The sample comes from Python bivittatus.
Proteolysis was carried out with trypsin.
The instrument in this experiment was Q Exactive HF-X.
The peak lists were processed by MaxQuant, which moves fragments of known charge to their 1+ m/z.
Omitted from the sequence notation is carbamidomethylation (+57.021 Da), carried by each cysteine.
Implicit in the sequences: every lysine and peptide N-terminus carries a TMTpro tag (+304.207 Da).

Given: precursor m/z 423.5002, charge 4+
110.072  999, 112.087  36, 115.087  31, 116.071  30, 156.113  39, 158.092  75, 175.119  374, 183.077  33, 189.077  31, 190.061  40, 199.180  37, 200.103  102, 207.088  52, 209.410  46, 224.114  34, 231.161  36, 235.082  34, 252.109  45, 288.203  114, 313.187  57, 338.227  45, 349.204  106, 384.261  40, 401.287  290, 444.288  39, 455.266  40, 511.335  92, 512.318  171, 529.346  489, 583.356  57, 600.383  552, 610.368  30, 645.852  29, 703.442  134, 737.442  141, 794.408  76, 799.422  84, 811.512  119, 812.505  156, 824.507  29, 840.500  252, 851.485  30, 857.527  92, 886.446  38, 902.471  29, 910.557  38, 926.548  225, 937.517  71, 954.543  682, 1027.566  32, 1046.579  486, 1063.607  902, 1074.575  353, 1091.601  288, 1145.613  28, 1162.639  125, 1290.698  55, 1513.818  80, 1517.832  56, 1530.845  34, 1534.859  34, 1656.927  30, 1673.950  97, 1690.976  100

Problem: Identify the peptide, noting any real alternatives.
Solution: RLEHNHAQLLR, 99%

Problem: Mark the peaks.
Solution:
imm(H) 110.07
a6 1063.61
b5 954.54
y5 600.38
y4 529.35
y1 175.12
b6-NH3 1074.58
y3 401.29
b6 1091.60
b4 840.50
a5 926.55
y4-NH3 512.32
a4 812.51
y6 737.44
b3 703.44
b7 1162.64
y2 288.20
internal AQ 200.10
p 1690.98
y4-H2O 511.34
y1-NH3 158.09
b5-NH3 937.52
y5-NH3 583.36
internal AQL 313.19
b8 1290.70
internal HN 252.11
y3-NH3 384.26
imm(R-NH3) 112.09
b1(2+) 231.16
internal HN-CO 224.11
y7 851.49
b8(2+) 645.85
b7-NH3 1145.61